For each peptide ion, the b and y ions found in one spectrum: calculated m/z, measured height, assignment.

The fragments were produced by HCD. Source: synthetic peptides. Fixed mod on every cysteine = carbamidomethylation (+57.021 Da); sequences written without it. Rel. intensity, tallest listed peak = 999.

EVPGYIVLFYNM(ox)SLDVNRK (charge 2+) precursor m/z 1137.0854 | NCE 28
417.257	40	y3
516.325	90	y4
546.256	21	b5
631.352	50	y5
659.340	59	b6
758.408	90	b7
831.468	23	y7
864.461	19	y14^2+
871.492	51	b8
945.993	22	y15^2+
978.504	14	y8
1018.561	47	b9
1023.030	999	y17^2+
1072.564	44	y18^2+
1092.547	70	y9
1255.610	103	y10
1402.678	110	y11
1515.762	80	y12
1614.831	42	y13

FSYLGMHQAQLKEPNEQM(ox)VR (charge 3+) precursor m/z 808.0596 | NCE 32
175.119	164	y1
235.108	275	b2
398.171	235	b3
421.223	63	y3
445.213	270	y7^2+
549.281	106	y4
678.324	68	y5
729.872	67	y12^2+
767.380	242	b13^2+
792.367	124	y6
836.376	67	b7
862.431	179	y14^2+
889.420	999	y7
956.462	344	y16^2+
964.435	100	b8
1013.004	192	y17^2+
1018.462	316	y8
1035.472	130	b9
1146.557	129	y9
1163.530	217	b10

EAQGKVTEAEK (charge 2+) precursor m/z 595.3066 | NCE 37
147.113	590	y1
276.155	234	y2
347.193	272	y3
495.267	164	y9^2+
530.785	206	y10^2+
577.283	624	y5
676.351	710	y6
861.468	999	y8

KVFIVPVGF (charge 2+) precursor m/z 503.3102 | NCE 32
166.086	955	y1
223.108	924	y2
228.171	42	b2
294.199	22	b5^2+
322.176	80	y3
342.726	35	b6^2+
375.239	66	b3
419.229	460	y4
488.323	230	b4
518.297	152	y5
587.392	999	b5
684.444	167	b6
783.513	325	b7
840.534	135	b8

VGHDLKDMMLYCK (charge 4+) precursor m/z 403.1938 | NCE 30
147.113	211	y1
157.097	41	b2
205.095	12	b4^2+
235.607	64	y3^2+
292.149	16	y4^2+
294.156	138	b3
299.481	8	b8^3+
307.143	881	y2
325.685	9	b6^2+
357.669	10	y5^2+
383.198	181	b7^2+
409.183	201	b4
423.190	49	y6^2+
448.718	352	b8^2+
470.207	999	y3
504.233	31	y12^3+
522.267	134	b5
583.291	410	y4
650.362	54	b6
714.331	50	y5
765.389	109	b7
896.429	94	b8
960.399	10	y7

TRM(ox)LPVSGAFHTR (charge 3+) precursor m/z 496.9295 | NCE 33
175.119	208	y1
203.099	60	b3^2+
207.116	111	y3^2+
259.641	33	b4^2+
276.167	174	y2
280.651	136	y4^2+
308.168	412	b5^2+
316.169	64	y5^2+
344.680	115	y6^2+
388.196	144	y7^2+
405.191	146	b3
413.226	269	y3
518.276	832	b4
560.294	298	y4
631.331	125	y5
688.353	413	y6
714.397	111	b6
775.385	999	y7
858.450	76	b8
874.453	119	y8

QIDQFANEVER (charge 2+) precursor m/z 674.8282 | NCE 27
175.119	158	y1
242.150	238	b2
304.162	178	y2
357.177	290	b3
403.230	184	y3
432.714	10	y7^2+
485.235	57	b4
496.743	28	y8^2+
532.273	159	y4
554.257	19	y9^2+
610.799	14	y10^2+
632.304	35	b5
646.315	520	y5
703.341	15	b6
717.353	999	y6
817.384	5	b7
864.421	698	y7
946.427	7	b8
992.480	224	y8
1107.506	889	y9
1220.591	46	y10